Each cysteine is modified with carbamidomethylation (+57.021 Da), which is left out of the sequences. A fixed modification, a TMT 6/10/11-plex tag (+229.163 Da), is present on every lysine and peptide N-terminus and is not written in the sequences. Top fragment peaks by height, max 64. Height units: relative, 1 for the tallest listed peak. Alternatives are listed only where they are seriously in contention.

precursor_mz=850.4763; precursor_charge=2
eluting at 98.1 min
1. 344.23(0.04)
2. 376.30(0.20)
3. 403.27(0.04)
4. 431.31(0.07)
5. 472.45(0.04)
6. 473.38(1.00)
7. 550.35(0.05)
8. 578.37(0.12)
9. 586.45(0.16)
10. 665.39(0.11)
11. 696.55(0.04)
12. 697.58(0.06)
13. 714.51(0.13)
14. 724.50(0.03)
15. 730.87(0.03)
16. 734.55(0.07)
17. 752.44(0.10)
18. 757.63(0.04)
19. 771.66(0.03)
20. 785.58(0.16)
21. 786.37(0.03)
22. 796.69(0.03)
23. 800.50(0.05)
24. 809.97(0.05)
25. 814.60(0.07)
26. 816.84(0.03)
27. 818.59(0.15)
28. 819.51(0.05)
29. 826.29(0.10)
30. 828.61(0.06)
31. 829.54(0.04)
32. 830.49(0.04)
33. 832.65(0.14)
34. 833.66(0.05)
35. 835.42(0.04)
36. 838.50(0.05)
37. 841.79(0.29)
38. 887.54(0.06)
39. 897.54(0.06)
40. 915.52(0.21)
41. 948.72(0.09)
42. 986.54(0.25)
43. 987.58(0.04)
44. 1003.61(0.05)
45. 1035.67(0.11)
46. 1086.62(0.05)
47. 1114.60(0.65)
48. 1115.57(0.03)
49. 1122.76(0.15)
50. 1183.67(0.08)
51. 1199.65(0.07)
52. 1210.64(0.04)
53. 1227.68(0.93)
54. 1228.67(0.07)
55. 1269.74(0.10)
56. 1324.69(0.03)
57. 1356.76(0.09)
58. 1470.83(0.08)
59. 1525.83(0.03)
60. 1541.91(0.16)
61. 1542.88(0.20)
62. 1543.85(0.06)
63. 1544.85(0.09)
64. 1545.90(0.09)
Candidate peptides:
1. NSFSSYAQLPK (99%)
Formula: C72[13C]8H124N16[15N]2O22
Mass error: +2.0 ppm
Intensity explained: 75%
Bond coverage: 10 of 10
Protein's organism: Homo sapiens
Precursor neutral mass: 1698.938 Da
Order not shown by the fragments: none
Fragment ions: 473.38 y2, 1227.68 b9, 1114.60 b8, 841.79 precursor-H2O++, 986.54 b7, 915.52 b6, 376.30 y1, 586.45 y3, 785.58 y5, 1122.76 y8, 714.51 y4, 578.37 b3, 1035.67 y7, 665.39 b4, 752.44 b5, 1269.74 y9, 1356.76 y10, 948.72 y6, 1199.65 a9, 1228.67 b9 isotope, 431.31 b2, 734.55 b5-H2O, 887.54 a6, 697.58 y4-NH3, 897.54 b6-H2O, 550.35 a3, 1086.62 a8, 696.55 y4-H2O, 344.23 b1, 987.58 b7 isotope, 403.27 a2, 1210.64 b9-NH3, 1324.69 b10, 1115.57 b8 isotope, 724.50 a5

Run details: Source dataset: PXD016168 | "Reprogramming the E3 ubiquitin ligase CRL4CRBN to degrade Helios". The biological material was derived from Homo sapiens. The sample: run type: fraction series; strain: Jurkat; material: cells; health: T-cell acute lymphoblastic leukemia cell line; time: 4 hours; tmt channels: vehicle (DMSO) x3, ALV1 1 µM, ALV2 1 µM; fraction: 8. The proteins underwent trypsin digestion. Spectra were recorded on Orbitrap Fusion Lumos using CID fragmentation. Fragment masses are of low resolution, good to about 0.5 m/z.